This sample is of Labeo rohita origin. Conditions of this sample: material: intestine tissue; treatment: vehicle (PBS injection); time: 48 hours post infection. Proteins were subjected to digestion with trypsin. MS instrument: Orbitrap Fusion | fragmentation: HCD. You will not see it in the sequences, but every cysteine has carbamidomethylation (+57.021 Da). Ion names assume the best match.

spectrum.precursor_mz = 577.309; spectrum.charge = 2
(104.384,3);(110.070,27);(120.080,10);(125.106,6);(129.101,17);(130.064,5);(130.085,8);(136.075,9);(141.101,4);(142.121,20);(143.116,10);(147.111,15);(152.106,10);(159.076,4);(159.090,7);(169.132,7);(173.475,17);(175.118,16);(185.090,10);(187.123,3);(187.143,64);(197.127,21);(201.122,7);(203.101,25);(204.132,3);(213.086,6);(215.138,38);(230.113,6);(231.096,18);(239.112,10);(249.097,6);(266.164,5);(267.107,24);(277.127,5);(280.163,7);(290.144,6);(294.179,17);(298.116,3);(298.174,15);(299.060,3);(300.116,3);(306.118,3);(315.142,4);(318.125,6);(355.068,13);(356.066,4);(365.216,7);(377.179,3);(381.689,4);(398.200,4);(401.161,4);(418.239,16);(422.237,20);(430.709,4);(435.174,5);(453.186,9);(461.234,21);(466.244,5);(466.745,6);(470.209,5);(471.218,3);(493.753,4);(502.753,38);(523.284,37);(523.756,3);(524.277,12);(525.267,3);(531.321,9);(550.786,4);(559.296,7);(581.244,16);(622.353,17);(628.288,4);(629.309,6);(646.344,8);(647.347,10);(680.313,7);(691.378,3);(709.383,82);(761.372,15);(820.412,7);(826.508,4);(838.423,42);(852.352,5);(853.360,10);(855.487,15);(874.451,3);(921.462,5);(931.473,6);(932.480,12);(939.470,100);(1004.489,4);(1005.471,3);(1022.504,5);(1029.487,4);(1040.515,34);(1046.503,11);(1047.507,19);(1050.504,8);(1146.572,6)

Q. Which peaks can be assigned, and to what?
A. y1 +K 147.11, y2 +F 294.18, y3 +A 365.22, y4 +G 422.24, y5 +T 523.28, y6 +V 622.35, y7 +S 709.38, y8 +E 838.42, y9 +T 939.47, y10 +T 1040.52, b2 +LT 215.14, y1-H2O 129.10, y1-NH3 130.09, y7-H2O 691.38, y8-H2O 820.41, y9-H2O 921.46, y9-H2O++ 461.23, y10-H2O 1022.50, b2-H2O 197.13, b3-H2O 298.17, a2 187.14, int. TG 159.08, int. TT-H2O 185.09, int. VT 201.12, int. TT 203.10, int. TE-H2O 213.09, int. TGA 230.11, int. TE 231.10, int. TES-H2O 300.12, int. TES 318.13, int. TGAF 377.18, immonium F 120.08

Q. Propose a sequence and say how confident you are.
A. {"LTTESVTGAFK": "secure, 99%"}

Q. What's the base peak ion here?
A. The peak at m/z 939.470 is assigned to y9, which represents the last 9 residues (TESVTGAFK), charge 1+.